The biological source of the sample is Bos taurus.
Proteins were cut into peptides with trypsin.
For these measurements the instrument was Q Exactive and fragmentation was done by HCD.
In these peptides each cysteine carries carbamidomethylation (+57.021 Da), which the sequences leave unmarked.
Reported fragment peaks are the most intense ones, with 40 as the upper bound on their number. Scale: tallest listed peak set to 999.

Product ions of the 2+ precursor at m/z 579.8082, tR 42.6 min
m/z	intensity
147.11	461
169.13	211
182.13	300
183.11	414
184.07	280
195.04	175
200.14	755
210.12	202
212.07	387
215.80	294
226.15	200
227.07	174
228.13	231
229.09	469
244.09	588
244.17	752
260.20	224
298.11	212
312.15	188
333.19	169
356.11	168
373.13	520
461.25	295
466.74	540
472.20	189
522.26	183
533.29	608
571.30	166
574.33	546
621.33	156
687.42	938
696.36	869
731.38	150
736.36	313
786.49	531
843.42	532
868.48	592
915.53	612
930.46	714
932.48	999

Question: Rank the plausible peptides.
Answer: DQEVLLQTGR (prob. 0.99)

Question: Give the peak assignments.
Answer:
- 687.42: y6
- 915.53: y8
- 244.09: b2
- 574.33: y5
- 786.49: y7
- 373.13: b3
- 461.25: y4
- 472.20: b4
- 227.07: b2-NH3
- 333.19: y3
- 356.11: b3-NH3
- 571.30: precursor-NH3 2+
Probable co-eluting peptide: NNSFYGSELK [z=2] - y1 147.11, b2 229.09, y2 260.20, y5 533.29, y6 696.36, y7 843.42, y8 930.46